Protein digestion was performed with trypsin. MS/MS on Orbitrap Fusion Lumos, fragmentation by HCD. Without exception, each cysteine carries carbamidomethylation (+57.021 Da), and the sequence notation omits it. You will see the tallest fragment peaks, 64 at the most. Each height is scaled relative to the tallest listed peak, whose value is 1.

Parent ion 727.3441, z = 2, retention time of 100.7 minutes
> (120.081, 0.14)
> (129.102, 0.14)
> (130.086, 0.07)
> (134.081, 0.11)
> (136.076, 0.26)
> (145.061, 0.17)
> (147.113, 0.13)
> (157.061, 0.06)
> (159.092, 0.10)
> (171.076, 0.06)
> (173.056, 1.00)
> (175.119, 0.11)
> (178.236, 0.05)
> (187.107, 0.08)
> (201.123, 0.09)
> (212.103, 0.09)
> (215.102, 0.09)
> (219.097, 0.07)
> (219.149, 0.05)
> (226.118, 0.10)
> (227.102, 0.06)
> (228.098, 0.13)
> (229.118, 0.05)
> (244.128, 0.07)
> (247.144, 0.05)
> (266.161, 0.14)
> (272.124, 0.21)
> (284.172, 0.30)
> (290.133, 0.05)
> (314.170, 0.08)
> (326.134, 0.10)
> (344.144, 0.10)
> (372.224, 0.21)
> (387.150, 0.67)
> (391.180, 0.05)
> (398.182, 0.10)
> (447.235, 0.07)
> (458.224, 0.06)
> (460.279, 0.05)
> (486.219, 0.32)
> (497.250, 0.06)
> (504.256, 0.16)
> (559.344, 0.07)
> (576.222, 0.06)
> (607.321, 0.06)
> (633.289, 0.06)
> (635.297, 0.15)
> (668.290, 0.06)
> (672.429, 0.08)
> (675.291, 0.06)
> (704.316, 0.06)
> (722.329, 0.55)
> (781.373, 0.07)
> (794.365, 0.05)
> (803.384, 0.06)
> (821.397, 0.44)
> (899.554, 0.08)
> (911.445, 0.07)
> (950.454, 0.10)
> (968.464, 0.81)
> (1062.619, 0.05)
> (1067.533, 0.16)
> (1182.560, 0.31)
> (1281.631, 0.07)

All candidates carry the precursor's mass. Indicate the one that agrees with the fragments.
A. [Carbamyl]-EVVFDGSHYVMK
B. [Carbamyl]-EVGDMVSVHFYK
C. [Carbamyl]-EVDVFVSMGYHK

Best fit: C
The counts of b and y ions that match are 7 for A, 5 for B and 16 for C.

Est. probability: 90%
Fragment annotation: imm. F at 120.081 | y1-H2O at 129.102 | y1-NH3 at 130.086 | imm. Y at 136.076 | a1 at 145.061 | y1 at 147.113 | b1 at 173.056 | VS internal at 187.107 | VD internal at 215.102 | VF-CO internal at 219.149 | a2 at 244.128 | VF internal at 247.144 | y2-H2O at 266.161 | b2 at 272.124 | y2 at 284.172 | VDV internal at 314.170 | b3 at 387.150 | y3 at 447.235 | a4 at 458.224 | b4 at 486.219 | y4 at 504.256 | b5 at 633.289 | y5 at 635.297 | y6-H2O at 704.316 | y6 at 722.329 | y7-H2O at 803.384 | y7 at 821.397 | y8-H2O at 950.454 | y8 at 968.464 | y9 at 1067.533 | y10 at 1182.560 | y11 at 1281.631